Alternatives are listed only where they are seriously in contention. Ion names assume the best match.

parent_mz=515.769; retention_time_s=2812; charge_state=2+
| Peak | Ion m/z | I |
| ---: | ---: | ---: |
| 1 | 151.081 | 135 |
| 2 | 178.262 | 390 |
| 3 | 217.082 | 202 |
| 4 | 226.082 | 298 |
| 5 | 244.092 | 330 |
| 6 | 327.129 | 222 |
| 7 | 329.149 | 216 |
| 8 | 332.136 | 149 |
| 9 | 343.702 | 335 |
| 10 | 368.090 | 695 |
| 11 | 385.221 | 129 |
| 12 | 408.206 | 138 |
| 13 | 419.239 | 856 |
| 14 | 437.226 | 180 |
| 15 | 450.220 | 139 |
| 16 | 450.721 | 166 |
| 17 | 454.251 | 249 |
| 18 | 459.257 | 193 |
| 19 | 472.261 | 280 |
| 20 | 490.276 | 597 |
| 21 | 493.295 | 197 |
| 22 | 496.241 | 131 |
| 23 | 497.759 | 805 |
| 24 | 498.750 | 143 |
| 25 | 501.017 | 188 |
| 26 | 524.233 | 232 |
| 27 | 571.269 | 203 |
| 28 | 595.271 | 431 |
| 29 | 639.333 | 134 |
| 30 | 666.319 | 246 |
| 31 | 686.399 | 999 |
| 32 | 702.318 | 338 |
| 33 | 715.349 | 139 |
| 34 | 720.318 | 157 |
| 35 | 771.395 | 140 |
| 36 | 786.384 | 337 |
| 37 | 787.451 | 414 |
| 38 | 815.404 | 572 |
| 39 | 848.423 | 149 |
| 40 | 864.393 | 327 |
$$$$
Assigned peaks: 419.239 -> y3 +PRF, 490.276 -> y4 +A, 686.399 -> y6 +PV, 343.702 -> y6^2, 787.451 -> y7 +T, 244.092 -> b2 +QD, 385.221 -> y7-H2O^2, 226.082 -> b2-H2O, 327.129 -> b3-H2O, 524.233 -> b5-NH3, 595.271 -> b6-NH3, 848.423 -> b8-NH3, 217.082 -> internal DT
Possible peptides:
  QDTPVAPRF	99%
Modifications: none | Chemical formula: C46H71N13O14 | Monoisotopic mass: 1029.5243 Da | Share of listed intensity explained: 43% | Protein match: Protein YIF1B (YIF1B, Q5BJH7) | Residues: 142-150 | Measured neutral mass: 1029.523 Da | Residues whose order the peaks leave open: Q1-D2, P4-V5, P7-F9

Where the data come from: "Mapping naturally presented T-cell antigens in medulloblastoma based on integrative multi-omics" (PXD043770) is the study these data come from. This sample is of Homo sapiens origin. Enzyme field: none; sample not digested. The instrument in this experiment was Orbitrap Fusion Lumos; ions were fragmented by CID.